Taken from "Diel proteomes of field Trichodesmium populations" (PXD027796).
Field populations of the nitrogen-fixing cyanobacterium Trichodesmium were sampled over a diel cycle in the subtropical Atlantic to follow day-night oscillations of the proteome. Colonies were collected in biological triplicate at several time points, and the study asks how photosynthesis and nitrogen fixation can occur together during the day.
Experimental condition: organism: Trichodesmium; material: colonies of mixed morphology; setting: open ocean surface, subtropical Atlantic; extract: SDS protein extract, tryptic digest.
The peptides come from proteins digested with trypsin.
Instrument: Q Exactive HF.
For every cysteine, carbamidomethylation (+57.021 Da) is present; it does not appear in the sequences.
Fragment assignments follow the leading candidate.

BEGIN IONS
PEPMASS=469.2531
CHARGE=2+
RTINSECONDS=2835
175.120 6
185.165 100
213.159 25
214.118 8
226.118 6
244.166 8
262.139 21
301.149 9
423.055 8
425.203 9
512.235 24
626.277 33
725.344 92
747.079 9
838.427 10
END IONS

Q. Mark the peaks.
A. 185.165 -> a2; 213.159 -> b2; 214.118 -> int VN; 262.139 -> y2; 301.149 -> int VNS; 425.203 -> y3; 512.235 -> y4; 626.277 -> y5; 725.344 -> y6; 838.427 -> y7

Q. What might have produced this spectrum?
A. VIVNSYDK
Match probability: 0.99

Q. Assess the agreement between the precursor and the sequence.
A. The calculated value is m/z 469.2531, and the resulting error is 0.0 ppm.

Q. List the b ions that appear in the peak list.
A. b2.

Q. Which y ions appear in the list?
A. y2, y3, y4, y5, y6 and y7.